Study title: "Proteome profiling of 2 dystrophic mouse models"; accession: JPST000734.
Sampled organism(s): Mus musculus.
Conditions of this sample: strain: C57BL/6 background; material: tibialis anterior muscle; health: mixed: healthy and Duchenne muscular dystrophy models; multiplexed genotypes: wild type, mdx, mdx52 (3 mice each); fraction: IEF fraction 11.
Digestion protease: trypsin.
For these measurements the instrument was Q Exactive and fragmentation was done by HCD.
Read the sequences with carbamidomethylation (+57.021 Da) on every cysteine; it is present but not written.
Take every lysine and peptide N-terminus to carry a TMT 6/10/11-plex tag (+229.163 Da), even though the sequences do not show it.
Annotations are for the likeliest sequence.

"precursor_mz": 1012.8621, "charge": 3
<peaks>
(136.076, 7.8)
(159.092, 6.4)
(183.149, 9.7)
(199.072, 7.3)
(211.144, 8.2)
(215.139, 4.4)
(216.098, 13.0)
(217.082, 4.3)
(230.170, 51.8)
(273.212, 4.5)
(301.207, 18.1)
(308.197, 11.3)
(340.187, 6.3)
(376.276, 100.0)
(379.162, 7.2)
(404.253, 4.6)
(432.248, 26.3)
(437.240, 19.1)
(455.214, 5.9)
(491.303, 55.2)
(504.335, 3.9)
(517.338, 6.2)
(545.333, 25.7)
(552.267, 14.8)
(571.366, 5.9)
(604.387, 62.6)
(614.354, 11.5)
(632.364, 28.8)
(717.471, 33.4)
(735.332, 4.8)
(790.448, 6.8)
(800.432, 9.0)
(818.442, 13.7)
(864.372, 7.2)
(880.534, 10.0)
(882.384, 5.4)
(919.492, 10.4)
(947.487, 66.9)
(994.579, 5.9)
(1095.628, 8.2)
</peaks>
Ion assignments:
136.076: imm. Y
159.092: imm. W
183.149: int(PL-CO)
199.072: int(SE-H2O)
211.144: int(PL)
215.139: int(IT)
216.098: int(TN)
217.082: int(SE)
230.170: intact tag
273.212: a(1)
301.207: b(1)
308.197: int(PPL)
340.187: int(PLE)
376.276: y(1)
379.162: int(TNY)
404.253: a(2)
432.248: b(2)
437.240: int(EPPL)
455.214: int(PLED)
491.303: y(2)
517.338: a(3)
545.333: b(3)
552.267: int(PPLED)
604.387: y(3)
614.354: b(4)-H2O
632.364: b(4)
717.471: y(4)
790.448: a(5)
800.432: b(5)-H2O
818.442: b(5)
880.534: y(5)
919.492: a(6)
947.487: b(6)
994.579: y(6)
1095.628: y(7)
Peptide candidates:
  AMLSWEPPLEDGGSEITNYIIDK: 99%
Modifications: only the fixed ones
Theoretical neutral mass: 3035.5567 Da
Mass error: +2.5 ppm
Matched intensity: 96%
Cleavages seen: 13 of 22
Organism: Mus musculus